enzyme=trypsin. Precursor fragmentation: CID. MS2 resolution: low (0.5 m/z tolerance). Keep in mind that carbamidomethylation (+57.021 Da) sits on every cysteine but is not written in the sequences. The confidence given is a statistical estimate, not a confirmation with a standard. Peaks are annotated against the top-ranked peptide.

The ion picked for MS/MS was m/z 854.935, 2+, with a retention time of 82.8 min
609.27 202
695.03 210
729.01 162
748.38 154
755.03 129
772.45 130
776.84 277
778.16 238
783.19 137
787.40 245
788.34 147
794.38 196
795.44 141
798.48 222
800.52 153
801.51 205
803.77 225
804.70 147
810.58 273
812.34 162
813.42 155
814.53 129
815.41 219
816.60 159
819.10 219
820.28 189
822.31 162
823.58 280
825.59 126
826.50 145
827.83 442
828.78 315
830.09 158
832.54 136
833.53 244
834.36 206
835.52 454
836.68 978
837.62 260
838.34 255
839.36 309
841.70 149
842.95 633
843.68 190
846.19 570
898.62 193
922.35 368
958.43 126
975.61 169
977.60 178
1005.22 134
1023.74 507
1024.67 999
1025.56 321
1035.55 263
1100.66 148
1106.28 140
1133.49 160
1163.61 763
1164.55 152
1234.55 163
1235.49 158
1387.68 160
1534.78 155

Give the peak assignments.
y(5) (609.27); y(7) +NA (794.38); y(8) +Q (922.35); y(9) +L (1035.55); y(10) +Q (1163.61); y(11) +A (1234.55); b(7) (787.40); b(10) +QNA (1100.66); b(13) +SEA (1387.68); b(14) +F (1534.78); p-18^2 (846.19); b(7)+i (788.34); y(10)+i (1164.55); y(11)+i (1235.49)

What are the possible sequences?
VDIFAQLQNASEAFR
Match probability: 99%

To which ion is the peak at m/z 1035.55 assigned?
The peak at m/z 1035.55 belongs to y(9), i.e. the last 9 residues (LQNASEAFR), charge 1+.

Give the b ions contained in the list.
b7, b10, b13 and b14.

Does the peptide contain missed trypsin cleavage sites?
None present.